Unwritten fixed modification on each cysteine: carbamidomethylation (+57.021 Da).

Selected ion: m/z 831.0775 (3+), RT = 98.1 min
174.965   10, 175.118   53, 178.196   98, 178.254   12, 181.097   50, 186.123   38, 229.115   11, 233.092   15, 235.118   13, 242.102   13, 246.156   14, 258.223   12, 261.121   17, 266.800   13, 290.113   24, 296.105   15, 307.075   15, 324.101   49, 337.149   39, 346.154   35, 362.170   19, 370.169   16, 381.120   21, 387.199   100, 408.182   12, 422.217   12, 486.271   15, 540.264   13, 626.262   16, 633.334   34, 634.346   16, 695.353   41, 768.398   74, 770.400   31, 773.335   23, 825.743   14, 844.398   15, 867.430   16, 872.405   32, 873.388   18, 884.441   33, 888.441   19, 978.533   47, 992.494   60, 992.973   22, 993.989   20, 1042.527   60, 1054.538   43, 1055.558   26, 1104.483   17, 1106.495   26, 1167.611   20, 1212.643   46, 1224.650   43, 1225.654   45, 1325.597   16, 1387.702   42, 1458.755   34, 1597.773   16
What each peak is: [(175.118, "y1 +R"), (246.156, "y2 +A"), (768.398, "y8"), (978.533, "y10 +PL"), (1212.643, "y12 +PH"), (993.989, "y19^2"), (1042.527, "y20^2 +P"), (337.149, "b3 +[-17.0265]-QQP"), (408.182, "b4 +A"), (626.262, "internal PPDCGV")]
ID: [-17.0265]-QQPAPPDCGVFVPHPLPAPAGEAR
Probability: 0.90
Competing matches: none
PTMs: cyclisation to pyroglutamate on the N-terminus | Formula: C112H167N31O32S | Monoisotopic mass: 2490.2114 Da | Mass error: -0.3 ppm | Matched intensity: 22% | Cleavages seen: 8 of 23 | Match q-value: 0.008 | Protein match: Beta/gamma crystallin domain-containing protein 1 (CRYBG1, Q9Y4K1) | Observed mass: 2490.211 Da | Order taken from the database: Q1-P3, P6-V12, P13-H14, P15-L16, P17-E22
Probably co-isolated: YCGKPYTYAYGLGLNHFVPDR (3+, m/z 831.07): b2 324.101, b3 381.120, y3 387.199, y5 633.334, y9 1054.538, b9 1104.483, y11 1224.650, y12 1387.702

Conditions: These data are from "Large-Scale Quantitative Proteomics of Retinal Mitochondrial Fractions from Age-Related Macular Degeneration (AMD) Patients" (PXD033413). Sample organism: Homo sapiens. Conditions of this sample: material: retinal pigment epithelium, organelle-enriched fraction; clinical group: no AMD (Minnesota Grading System stage 1). Digestion of the proteins employed trypsin. These spectra were measured on Orbitrap Fusion Lumos.